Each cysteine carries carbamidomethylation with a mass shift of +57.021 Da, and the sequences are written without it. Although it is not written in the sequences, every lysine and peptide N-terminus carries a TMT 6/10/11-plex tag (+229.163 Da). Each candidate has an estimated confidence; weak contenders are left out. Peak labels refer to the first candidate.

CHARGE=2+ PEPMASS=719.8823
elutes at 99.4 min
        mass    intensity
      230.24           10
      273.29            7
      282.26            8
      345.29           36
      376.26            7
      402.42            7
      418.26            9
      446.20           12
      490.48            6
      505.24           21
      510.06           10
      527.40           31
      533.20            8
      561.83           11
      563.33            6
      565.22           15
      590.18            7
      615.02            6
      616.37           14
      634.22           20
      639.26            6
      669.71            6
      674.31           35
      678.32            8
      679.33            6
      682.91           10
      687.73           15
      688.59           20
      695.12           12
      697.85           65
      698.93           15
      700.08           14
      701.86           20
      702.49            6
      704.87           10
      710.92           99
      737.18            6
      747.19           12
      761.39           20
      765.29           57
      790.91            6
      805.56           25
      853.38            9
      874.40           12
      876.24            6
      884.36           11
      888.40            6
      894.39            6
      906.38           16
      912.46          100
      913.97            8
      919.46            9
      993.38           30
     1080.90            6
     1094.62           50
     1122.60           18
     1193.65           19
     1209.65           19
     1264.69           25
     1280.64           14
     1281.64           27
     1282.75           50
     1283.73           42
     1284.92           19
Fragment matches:
345.29	b1
418.26	a2
446.20	b2
505.24	a3
527.40	y5
533.20	b3
616.37	b4-H2O
634.22	b4
674.31	y6
710.92	prec-H2O(2+)
765.29	b5
805.56	y7
888.40	y8-H2O
894.39	b6-H2O
906.38	y8
912.46	b6
993.38	y9
1094.62	y10
1122.60	b8
1193.65	b9
1264.69	b10
Suggested sequence: DTSTMFPIAAR
Reliability: 99%
Alternatives: n/a
Mods: only the fixed ones; Monoisotopic mass: 1437.7489 Da; Mass error: +0.8 ppm; Intensity explained: 52%; Cleavages seen: 9 of 10; Taxon: Paratrimastix pyriformis; Measured neutral mass: 1437.750 Da; Order not fixed by the main ion series: P7-I8

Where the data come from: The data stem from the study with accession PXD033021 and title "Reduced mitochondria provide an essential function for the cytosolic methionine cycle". In terms of species, the sample is from Paratrimastix pyriformis. Sample details: material: cells; tmt channels: differential centrifugation subcellular fractions (LOPIT). Proteins were digested with trypsin. Fragmentation was carried out by CID, with Orbitrap Fusion as the instrument. Fragment masses are of low resolution, good to about 0.5 m/z.